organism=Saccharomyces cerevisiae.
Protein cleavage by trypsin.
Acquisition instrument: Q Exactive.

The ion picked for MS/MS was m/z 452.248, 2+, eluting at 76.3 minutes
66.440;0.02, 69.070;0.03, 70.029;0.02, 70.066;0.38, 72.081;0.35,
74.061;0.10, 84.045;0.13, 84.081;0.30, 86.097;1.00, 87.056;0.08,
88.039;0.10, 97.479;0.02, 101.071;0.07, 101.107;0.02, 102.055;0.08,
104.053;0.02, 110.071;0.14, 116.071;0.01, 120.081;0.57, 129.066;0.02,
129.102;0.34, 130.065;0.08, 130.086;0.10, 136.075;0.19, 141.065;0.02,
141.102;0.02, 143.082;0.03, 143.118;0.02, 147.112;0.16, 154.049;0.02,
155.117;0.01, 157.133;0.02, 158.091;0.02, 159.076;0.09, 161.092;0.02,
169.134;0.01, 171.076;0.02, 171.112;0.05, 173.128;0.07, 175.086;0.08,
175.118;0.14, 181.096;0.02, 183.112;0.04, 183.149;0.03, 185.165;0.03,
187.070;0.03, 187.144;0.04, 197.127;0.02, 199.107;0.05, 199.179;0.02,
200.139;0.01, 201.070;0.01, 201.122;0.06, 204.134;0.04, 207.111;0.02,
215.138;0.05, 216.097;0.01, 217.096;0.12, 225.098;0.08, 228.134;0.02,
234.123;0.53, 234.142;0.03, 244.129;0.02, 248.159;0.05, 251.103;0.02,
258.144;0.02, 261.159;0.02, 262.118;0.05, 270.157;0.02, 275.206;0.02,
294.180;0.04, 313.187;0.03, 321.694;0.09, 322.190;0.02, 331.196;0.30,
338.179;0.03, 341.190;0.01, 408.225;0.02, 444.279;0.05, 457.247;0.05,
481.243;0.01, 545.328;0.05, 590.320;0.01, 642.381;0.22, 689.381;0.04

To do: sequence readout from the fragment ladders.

The 2+ precursor ion, m/z 452.248, has neutral mass 902.481 Da.

The y series is read from the C-terminus and starts from water plus a proton (19.018):
y1 147.112: +128.094 = K
y2 234.142: +87.030 = S
y3 331.196: +97.054 = P
y4 444.279: +113.083 = L/I
y5 545.328: +101.049 = T
y6 642.381: +97.053 = P
Beyond the last y ion, up to the whole peptide (MH+): 261.11 = a gap that could be F + N

These steps get as far as [261.11 Da]PTLPSK, leaving the gaps open. L is written for L/I.

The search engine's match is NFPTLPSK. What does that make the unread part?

Gap 261.11 -> NF (261.111)
Calculated mass 902.486 Da; observed 902.481 Da.

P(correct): 90%
Explained peaks:
m/z 70.07: P immonium
m/z 74.06: T immonium
m/z 84.08: K-NH3 immonium
m/z 86.10: L/I immonium
m/z 87.06: a1
m/z 101.11: K immonium
m/z 120.08: F immonium
m/z 129.10: y1-H2O
m/z 130.09: y1-NH3
m/z 147.11: y1
m/z 171.11: internal PT-CO
m/z 181.10: internal PT-H2O
m/z 187.14: internal TL-CO
m/z 197.13: internal TL-H2O
m/z 199.11: internal PT
m/z 215.14: internal TL
m/z 234.12: a2
m/z 234.14: y2
m/z 262.12: b2
m/z 313.19: y3-H2O
m/z 321.69: y6(2+)
m/z 331.20: y3
m/z 444.28: y4
m/z 545.33: y5
m/z 642.38: y6